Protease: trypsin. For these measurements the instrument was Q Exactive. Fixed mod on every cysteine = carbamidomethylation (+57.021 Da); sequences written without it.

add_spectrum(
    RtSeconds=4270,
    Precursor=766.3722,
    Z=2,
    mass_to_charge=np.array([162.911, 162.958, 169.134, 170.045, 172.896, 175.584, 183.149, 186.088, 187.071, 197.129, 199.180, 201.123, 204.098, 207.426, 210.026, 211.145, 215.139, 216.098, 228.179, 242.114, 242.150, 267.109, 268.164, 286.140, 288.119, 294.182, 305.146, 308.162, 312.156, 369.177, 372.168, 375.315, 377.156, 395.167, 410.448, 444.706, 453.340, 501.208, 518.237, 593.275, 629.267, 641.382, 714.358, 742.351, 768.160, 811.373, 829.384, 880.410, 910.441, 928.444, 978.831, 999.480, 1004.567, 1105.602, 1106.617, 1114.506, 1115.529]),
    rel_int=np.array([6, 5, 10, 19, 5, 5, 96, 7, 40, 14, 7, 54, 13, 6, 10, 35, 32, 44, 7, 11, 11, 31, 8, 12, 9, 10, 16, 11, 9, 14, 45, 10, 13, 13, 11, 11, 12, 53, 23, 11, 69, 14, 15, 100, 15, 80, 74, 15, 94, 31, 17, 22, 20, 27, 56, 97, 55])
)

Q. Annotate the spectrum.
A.
ion	m/z
y2	204.098
y3	305.146
b3	372.168
b4	501.208
b5	629.267
b6	742.351
b7	829.384
b8	928.444
b9	999.480
b10	1114.506
y2-H2O	186.088
y2-NH3	187.071
y3-NH3	288.119
b7-H2O	811.373
b8-H2O	910.441
a6	714.358
internal-IT-H2O	197.129
internal-LS	201.123
internal-IT	215.139
internal-TN	216.098
internal-QL	242.150
internal-HE	267.109
internal-VAD	286.140
internal-HEQ-H2O	377.156
internal-HEQ	395.167

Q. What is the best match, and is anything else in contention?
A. AYHEQLSVADITNA
Confidence: 0.99

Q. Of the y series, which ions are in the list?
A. y2 and y3.

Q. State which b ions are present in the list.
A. b3, b4, b5, b6, b7, b8, b9 and b10.

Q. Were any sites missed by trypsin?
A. No.

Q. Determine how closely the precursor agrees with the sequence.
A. The theoretical value, m/z 766.3730, yields a relative error of -1.0 ppm.